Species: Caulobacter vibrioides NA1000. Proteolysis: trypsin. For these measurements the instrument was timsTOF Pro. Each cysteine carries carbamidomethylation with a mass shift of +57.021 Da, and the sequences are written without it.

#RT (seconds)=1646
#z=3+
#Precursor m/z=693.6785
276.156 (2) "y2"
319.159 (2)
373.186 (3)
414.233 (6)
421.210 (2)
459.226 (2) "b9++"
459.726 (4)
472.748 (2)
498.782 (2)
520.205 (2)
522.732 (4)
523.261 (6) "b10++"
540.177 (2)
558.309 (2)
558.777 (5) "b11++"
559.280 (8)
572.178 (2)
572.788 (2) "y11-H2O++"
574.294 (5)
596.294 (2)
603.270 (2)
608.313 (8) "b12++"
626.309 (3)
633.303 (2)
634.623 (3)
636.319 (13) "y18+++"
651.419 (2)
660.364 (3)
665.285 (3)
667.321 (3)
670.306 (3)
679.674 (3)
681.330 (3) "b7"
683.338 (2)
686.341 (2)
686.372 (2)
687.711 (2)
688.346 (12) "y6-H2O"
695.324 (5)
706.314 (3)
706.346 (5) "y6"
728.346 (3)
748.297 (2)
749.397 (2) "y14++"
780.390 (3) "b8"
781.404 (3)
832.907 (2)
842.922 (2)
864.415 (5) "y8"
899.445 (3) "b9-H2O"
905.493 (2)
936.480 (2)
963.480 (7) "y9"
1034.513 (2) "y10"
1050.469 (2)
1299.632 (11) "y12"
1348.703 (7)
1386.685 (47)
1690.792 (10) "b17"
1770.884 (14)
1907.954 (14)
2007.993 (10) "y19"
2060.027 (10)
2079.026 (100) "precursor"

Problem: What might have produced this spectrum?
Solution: ATHSGQVVHQAVSAMGEIEK
Estimated confidence: 99%
Close rivals: none found